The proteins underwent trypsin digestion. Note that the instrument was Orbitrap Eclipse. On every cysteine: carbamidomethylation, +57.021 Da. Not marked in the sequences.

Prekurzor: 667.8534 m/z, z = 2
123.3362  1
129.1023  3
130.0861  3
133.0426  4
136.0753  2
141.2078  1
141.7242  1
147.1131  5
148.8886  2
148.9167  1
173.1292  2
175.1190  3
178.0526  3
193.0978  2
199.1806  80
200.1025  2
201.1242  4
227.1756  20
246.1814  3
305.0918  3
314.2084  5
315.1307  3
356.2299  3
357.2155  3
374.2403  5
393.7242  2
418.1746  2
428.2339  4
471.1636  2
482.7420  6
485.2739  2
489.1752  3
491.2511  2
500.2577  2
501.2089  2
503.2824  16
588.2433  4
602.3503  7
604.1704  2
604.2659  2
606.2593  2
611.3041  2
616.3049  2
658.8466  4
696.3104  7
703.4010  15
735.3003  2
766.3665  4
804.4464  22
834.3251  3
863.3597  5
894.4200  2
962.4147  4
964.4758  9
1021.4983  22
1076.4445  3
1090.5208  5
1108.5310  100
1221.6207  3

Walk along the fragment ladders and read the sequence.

The precursor at m/z 667.8534, charge 2+, has a neutral mass of 1333.692 Da.

y series, read from the C-terminus, beginning at water plus a proton (19.018):
y1 147.1131: +128.0953 = K
y2 246.1814: +99.0683 = V
y3 374.2403: +128.0589 = Q
y4 503.2824: +129.0421 = E
y5 602.3503: +99.0679 = V
y6 703.4010: +101.0507 = T
y7 804.4464: +101.0454 = T
y8 964.4758: +160.0294 = C(+57.02)
y9 1021.4983: +57.0225 = G
y10 1108.5310: +87.0327 = S
y11 1221.6207: +113.0897 = L/I
Taking the last y ion from MH+ leaves 113.08 = L/I

b ions: N-terminus first, starting mass one proton (1.007):
b2 227.1756: +226.1683 = a gap consistent with L/I + L/I
b3 314.2084: +87.0328 = S

Spectrum assigned to LISGCTTVEQVK (calc. 1333.691 Da). The steps do not tell L from I, so the letters chosen there are not shown by the ladders.

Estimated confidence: 0.99
What each peak is: 1108.53 = y(10); 199.18 = a(2); 804.45 = y(7); 1021.50 = y(9); 227.18 = b(2); 503.28 = y(4); 703.40 = y(6); 964.48 = y(8); 602.35 = y(5); 482.74 = y(8)++; 374.24 = y(3); 147.11 = y(1); 1090.52 = y(10)-H2O; 314.21 = b(3); 201.12 = IS internal; 133.04 = imm. C(cam); 658.85 = p-H2O++; 305.09 = SGC internal; 129.10 = y(1)-H2O; 130.09 = y(1)-NH3; 246.18 = y(2); 356.23 = y(3)-H2O; 357.22 = y(3)-NH3; 1221.62 = y(11); 418.17 = ISGC internal; 485.27 = y(4)-H2O; 393.72 = y(7)-H2O++; 173.13 = IS-CO internal